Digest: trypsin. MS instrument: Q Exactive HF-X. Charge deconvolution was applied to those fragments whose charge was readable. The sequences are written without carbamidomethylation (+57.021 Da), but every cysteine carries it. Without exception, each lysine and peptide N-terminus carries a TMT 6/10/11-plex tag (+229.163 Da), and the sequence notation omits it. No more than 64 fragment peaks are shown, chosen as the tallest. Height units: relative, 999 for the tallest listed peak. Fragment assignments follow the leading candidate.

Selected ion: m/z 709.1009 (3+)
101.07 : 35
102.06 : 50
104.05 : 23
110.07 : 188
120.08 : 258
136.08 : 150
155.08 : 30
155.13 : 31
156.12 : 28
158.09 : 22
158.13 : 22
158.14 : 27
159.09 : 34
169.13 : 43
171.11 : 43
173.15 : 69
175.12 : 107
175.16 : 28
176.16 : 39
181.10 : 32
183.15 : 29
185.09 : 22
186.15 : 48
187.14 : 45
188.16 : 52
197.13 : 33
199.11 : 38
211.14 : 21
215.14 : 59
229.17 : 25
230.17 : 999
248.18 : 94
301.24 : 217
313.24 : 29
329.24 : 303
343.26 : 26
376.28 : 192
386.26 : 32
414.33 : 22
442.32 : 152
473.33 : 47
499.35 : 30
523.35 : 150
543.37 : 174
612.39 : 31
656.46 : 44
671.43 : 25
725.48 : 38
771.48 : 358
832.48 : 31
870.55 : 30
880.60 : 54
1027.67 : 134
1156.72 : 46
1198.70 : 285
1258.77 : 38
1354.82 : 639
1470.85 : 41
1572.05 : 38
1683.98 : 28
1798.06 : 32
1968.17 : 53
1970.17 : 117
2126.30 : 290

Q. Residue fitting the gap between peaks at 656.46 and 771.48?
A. Observed 115.02, residue mass 115.03, matched to aspartate (D).

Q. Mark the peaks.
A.
230.17	cleaved tag
1354.82	y7
771.48	b5
329.24	b1
120.08	imm(F)
301.24	a1
376.28	y1
543.37	b3
442.32	b2
523.35	y2
1027.67	y4
215.14	LT internal
880.60	y3
102.06	imm(E)
1156.72	y5
187.14	LT-CO internal
656.46	b4
171.11	PT-CO internal
199.11	PT internal
197.13	LT-H2O internal
181.10	PT-H2O internal
832.48	PTEFK internal
1683.98	y10
414.33	a2

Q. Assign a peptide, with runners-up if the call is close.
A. VLTIDPTEFKFK
Reliability: 0.99
Also possible: none close

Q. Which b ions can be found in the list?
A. b1, b2, b3, b4 and b5.

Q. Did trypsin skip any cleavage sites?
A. No cut occurred after K10, so the count is 1.

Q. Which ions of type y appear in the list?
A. y1, y2, y3, y4, y5, y7 and y10.